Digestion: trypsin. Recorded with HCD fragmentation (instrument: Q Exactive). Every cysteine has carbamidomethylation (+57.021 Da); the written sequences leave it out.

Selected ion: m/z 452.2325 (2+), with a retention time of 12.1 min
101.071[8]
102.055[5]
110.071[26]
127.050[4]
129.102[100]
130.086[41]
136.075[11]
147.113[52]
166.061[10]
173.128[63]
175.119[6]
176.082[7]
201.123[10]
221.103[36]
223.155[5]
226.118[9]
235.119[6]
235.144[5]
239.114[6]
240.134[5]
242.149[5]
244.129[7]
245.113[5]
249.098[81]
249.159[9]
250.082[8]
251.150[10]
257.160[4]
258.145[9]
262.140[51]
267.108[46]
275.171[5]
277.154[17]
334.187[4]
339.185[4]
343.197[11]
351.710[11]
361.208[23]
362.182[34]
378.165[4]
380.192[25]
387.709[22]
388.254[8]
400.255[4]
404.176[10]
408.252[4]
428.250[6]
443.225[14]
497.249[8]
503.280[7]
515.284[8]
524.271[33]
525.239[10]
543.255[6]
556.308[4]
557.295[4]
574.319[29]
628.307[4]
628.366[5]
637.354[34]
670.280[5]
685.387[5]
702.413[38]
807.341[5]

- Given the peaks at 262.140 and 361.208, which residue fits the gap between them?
  A difference of 99.068 is observed; it matches valine (V), residue mass 99.068.

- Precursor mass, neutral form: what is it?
  Multiplying (m/z − 1.00728) by 2 gives a neutral mass of 902.450 Da.

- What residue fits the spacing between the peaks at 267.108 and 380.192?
  The distance between the peaks is 113.084, which fits the residue mass of leucine or isoleucine (L/I), 113.084.

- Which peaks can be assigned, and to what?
    147.113 y1
  262.140 y2
  361.208 y3
  524.271 y4
  637.354 y5
  387.709 y6^2
  267.108 b2
  380.192 b3
  543.255 b4
  129.102 y1-H2O
  130.086 y1-NH3
  244.129 y2-H2O
  245.113 y2-NH3
  343.197 y3-H2O
  249.098 b2-H2O
  250.082 b2-NH3
  362.182 b3-H2O
  525.239 b4-H2O
  102.055 a1
  239.114 a2
  443.225 precursor-H2O^2
  223.155 internal HL-CO
  249.159 internal LY-CO
  251.150 internal HL
  277.154 internal LY
  378.165 internal YVD
  110.071 imm. H
  136.075 imm. Y

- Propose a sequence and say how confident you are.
  Q[+0.9840]HLYVDK
Confidence: 99%
Other contenders: nothing close